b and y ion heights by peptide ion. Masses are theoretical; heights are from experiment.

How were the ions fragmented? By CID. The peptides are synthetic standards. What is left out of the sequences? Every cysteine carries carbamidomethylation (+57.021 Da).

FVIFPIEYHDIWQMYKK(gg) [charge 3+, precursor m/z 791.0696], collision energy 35
247.14	11	b2
261.16	4	y1
342.18	2	y4²⁺
360.23	13	b3
389.25	2	y2
499.25	3	y6²⁺
507.30	8	b4
552.31	6	y3
555.79	3	y7²⁺
573.80	2	b9²⁺
604.35	3	b5
613.31	2	y8²⁺
631.32	2	b10²⁺
681.83	4	y9²⁺
683.35	7	y4
687.86	1	b11²⁺
717.43	3	b6
763.37	16	y10²⁺
780.90	2	b12²⁺
811.41	3	y5
827.89	5	y11²⁺
846.48	1	b7
884.43	6	y12²⁺
910.45	3	b14²⁺
932.96	67	y13²⁺
997.49	4	y6
1006.49	100	y14²⁺
1009.54	4	b8
1056.03	3	b16²⁺
1063.03	74	y15²⁺
1110.58	1	y7
1112.57	3	y16²⁺
1146.60	1	b9
1374.71	1	b11

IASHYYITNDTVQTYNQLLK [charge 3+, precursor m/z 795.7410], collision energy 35
260.20	5	y2
373.28	5	y3
475.24	1	b8²⁺
501.34	8	y4
504.28	21	y8²⁺
532.26	2	b9²⁺
553.81	7	y9²⁺
572.28	3	b5
589.78	8	b10²⁺
604.34	3	y10²⁺
615.38	35	y5
640.30	52	b11²⁺
661.85	2	y11²⁺
689.84	23	b12²⁺
718.87	3	y12²⁺
735.35	8	b6
753.86	39	b13²⁺
769.40	14	y13²⁺
778.45	79	y6
804.39	4	b14²⁺
825.94	3	y14²⁺
848.43	19	b7
879.49	63	y7
885.92	11	b15²⁺
942.94	9	b16²⁺
949.48	8	b8
1006.97	6	b17²⁺
1007.55	100	y8
1063.52	38	b9
1106.62	12	y9
1120.06	69	b19²⁺
1178.55	7	b10
1207.67	1	y10
1279.60	14	b11
1378.66	18	b12

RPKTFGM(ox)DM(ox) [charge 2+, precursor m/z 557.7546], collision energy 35
166.05	4	y1
254.16	41	b2
281.08	8	y2
382.26	10	b3
417.72	3	b7²⁺
428.12	2	y3
475.23	100	b8²⁺
483.30	12	b4
485.14	8	y4
630.37	9	b5
632.21	9	y5
687.39	4	b6
733.25	10	y6
834.43	10	b7
861.35	28	y7
949.46	15	b8
958.40	3	y8

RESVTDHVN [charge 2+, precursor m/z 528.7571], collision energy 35
232.13	4	y2
236.63	1	b4²⁺
369.19	6	y3
413.20	100	b7²⁺
450.71	8	y8²⁺
462.73	92	b8²⁺
484.22	8	y4
573.30	4	b5
585.26	4	y5
688.33	20	b6
825.38	24	b7
924.45	2	b8

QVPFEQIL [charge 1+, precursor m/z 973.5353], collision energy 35
502.29	22	y4
601.30	3	b5
729.36	11	b6
746.41	100	y6
842.44	38	b7

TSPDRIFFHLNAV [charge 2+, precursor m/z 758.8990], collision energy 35
303.17	1	y3
416.25	2	y4
551.28	16	b9²⁺
553.31	11	y5
557.27	3	b5
558.82	6	y9²⁺
607.82	29	b10²⁺
616.33	3	y10²⁺
664.86	88	y11²⁺
670.35	7	b6
700.38	100	y6
708.38	6	y12²⁺
817.42	14	b7
847.45	5	y7
960.53	3	y8
964.49	18	b8
1101.55	16	b9
1116.63	3	y9
1214.63	16	b10
1328.67	2	b11

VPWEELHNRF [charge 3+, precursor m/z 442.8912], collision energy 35
166.09	5	y1
197.13	5	b2
287.15	5	y4²⁺
343.69	23	y5²⁺
436.23	5	y3
472.73	5	y7²⁺
565.77	56	y8²⁺
614.30	100	y9²⁺
641.29	5	b5

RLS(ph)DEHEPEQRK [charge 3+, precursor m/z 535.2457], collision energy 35
270.19	4	b2
280.66	3	y4²⁺
303.21	4	y2
329.19	34	y5²⁺
393.71	6	y6²⁺
409.66	17	b6²⁺
431.27	15	y3
437.19	5	b3
462.24	20	y7²⁺
474.18	58	b7²⁺
526.76	100	y8²⁺
552.22	29	b4
560.32	4	y4
584.27	15	y9²⁺
587.23	7	b9²⁺
651.26	2	b10²⁺
657.37	72	y5
667.77	5	y10²⁺
681.26	6	b5
724.31	2	y11²⁺
729.31	3	b11²⁺
786.41	8	y6
818.32	4	b6
947.36	5	b7

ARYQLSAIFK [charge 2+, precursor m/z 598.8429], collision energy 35
228.15	2	b2
294.18	36	y2
391.21	2	b3
395.71	4	b7²⁺
407.27	6	y3
452.26	3	b8²⁺
478.30	11	y4
519.27	4	b4
525.79	2	b9²⁺
563.32	3	y9²⁺
565.33	7	y5
632.35	5	b5
678.42	4	y6
719.38	5	b6
790.42	31	b7
806.48	2	y7
903.50	100	b8
969.54	9	y8
1050.57	36	b9

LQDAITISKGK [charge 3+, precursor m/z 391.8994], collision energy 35
147.11	3	y1
204.13	2	y2
210.13	1	y4²⁺
242.15	20	b2
266.68	8	y5²⁺
317.20	17	y6²⁺
332.23	4	y3
357.18	7	b3
373.74	22	y7²⁺
409.26	8	y8²⁺
419.26	24	y4
428.21	9	b4
466.77	100	y9²⁺
514.29	6	b10²⁺
530.80	49	y10²⁺
532.35	16	y5
541.30	7	b5
633.39	13	y6
642.35	5	b6

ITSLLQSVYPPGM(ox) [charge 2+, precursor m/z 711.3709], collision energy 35
215.14	3	b2
302.17	8	b3
415.26	72	b4
417.18	3	y4
528.34	25	b5
580.24	11	y5
656.40	3	b6
679.31	64	y6
743.43	3	b7
842.50	8	b8
894.40	100	y8
1007.49	43	y9
1207.60	5	y11

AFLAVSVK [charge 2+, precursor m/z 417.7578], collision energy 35
219.11	39	b2
308.71	4	y6²⁺
332.20	17	b3
333.21	8	y3
382.24	4	y7²⁺
403.23	6	b4
432.28	9	y4
502.30	7	b5
503.32	35	y5
616.40	100	y6

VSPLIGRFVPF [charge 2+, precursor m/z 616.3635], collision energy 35
263.14	59	y2
362.21	2	y3
397.24	1	b4
435.76	2	b8²⁺
485.30	10	b9²⁺
509.28	2	y4
510.33	7	b5
523.31	48	y9²⁺
533.82	4	b10²⁺
566.83	2	y10²⁺
567.35	3	b6
722.40	7	y6
723.45	5	b7
835.48	3	y7
870.52	3	b8
969.59	100	b9
1045.62	2	y9